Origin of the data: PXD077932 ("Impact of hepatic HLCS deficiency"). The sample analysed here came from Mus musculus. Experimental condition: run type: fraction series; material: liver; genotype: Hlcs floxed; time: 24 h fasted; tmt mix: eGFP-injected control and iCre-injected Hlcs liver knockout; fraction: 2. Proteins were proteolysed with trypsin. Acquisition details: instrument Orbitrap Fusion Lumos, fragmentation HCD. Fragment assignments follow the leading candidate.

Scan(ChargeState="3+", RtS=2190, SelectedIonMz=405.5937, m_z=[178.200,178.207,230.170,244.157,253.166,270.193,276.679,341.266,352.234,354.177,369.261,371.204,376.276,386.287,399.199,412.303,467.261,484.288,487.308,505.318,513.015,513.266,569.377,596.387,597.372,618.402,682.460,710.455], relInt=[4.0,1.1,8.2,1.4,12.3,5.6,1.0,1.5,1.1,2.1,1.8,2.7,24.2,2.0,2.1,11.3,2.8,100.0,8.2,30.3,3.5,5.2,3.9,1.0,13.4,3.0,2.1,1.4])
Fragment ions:
m/z 376.276: y1 +K[+229.1629]
m/z 505.318: y2 +E
m/z 253.166: y2^2
m/z 618.402: y3 +L
m/z 270.193: b2 +IR
m/z 369.261: b3 +V
m/z 484.288: b4 +D
m/z 597.372: b5 +I
m/z 710.455: b6 +L
m/z 487.308: y2-18
m/z 244.157: y2-18^2
m/z 352.234: b3-17
m/z 467.261: b4-17
m/z 341.266: a3
m/z 569.377: a5
m/z 682.460: a6
m/z 371.204: int RVD
m/z 230.170: intact tag
Best candidate: IRVDILEK[+229.1629]
Conf.: 99%
Mods: a TMT 6/10/11-plex tag on K8
Formula: C52[13C]4H100N13[15N]O15
Precursor mass error: -0.4 ppm
Matched intensity: 87%
Cleavages seen: 6 of 7
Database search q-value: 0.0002
Protein match: Glutathione S-transferase Mu 6 (Gstm6, O35660)
Location: 95-102
Observed mass: 1213.759 Da
Stretches of unproven order: I1-R2